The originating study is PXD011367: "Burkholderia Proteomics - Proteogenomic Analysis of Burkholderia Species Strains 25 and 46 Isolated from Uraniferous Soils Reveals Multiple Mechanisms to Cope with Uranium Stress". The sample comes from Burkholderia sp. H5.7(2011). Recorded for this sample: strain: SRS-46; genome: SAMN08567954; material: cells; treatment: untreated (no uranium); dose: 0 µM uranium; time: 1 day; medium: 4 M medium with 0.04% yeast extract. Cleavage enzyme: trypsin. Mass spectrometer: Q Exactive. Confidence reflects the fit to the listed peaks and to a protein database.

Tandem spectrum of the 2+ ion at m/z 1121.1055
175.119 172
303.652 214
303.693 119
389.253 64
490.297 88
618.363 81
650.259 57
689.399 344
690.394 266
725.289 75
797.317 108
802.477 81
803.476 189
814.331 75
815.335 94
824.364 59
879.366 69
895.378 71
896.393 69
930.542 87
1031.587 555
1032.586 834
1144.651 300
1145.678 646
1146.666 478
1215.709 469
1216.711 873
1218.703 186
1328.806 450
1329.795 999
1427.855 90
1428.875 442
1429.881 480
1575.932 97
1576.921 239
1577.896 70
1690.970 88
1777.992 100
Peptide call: ASYGSSNFVLAITQLAQTTLR
How sure: 50%
Alternatives: ASYGSSNFVIAITQLAQTTLR 50%
I/L variants: identical fragment masses.
Neutral mass: 2240.196 Da
Peak identities for the first candidate: y1 (175.119), y3 (389.253), y4 (490.297), y5 (618.363), y6 (689.399), y7 (802.477), y8 (930.542), y9 (1031.587), y10 (1144.651), y11 (1215.709), y12 (1328.806), y13 (1427.855), b8 (814.331), b8-NH3 (797.317), b9-H2O (895.378), b9-NH3 (896.393)